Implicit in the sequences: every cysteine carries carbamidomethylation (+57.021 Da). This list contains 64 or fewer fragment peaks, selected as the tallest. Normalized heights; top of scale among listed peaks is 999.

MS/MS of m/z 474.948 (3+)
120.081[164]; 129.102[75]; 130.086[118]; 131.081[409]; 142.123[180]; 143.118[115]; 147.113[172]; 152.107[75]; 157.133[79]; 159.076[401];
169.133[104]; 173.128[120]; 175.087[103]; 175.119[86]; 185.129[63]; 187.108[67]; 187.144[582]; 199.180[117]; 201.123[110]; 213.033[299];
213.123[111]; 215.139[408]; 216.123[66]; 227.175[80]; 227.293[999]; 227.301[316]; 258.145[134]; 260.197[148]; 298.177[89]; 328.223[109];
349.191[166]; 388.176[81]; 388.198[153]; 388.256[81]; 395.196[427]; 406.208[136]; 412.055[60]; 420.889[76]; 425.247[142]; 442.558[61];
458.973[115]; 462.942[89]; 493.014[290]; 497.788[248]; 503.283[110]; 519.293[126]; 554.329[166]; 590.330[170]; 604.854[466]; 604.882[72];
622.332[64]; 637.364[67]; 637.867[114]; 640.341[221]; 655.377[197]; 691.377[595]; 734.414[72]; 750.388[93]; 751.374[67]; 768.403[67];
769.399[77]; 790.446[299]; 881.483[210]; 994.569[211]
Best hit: LTTLLLQHN[+0.9840]QIK
Confidence in the match: 95%
Molecular formula: C64H111N17O19
Share of listed intensity explained: 33%
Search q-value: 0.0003
Source protein: Leucine-rich repeat-containing protein 17 (LRRC17, Q8N6Y2)
Species: Homo sapiens
Order not shown by the fragments: none
Assignments:
  187.144 a2
  604.854 y10²⁺
  215.139 b2
  497.788 y8²⁺
  640.341 y5
  994.569 y8
  881.483 y7
  655.377 y11²⁺
  147.113 y1
  554.329 y9²⁺
  260.197 y2
  130.086 y1-NH3
  503.283 y4
  328.223 internal TLL
  298.177 b3-H2O
  388.256 y3
  129.102 y1-H2O
  751.374 y6-NH3
  768.403 y6

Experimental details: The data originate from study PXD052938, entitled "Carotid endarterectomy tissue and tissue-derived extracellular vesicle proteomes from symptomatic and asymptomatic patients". The sample was sourced from Homo sapiens. The sample was digested using trypsin. The spectra come from Orbitrap Exploris 480, and fragmentation was by HCD.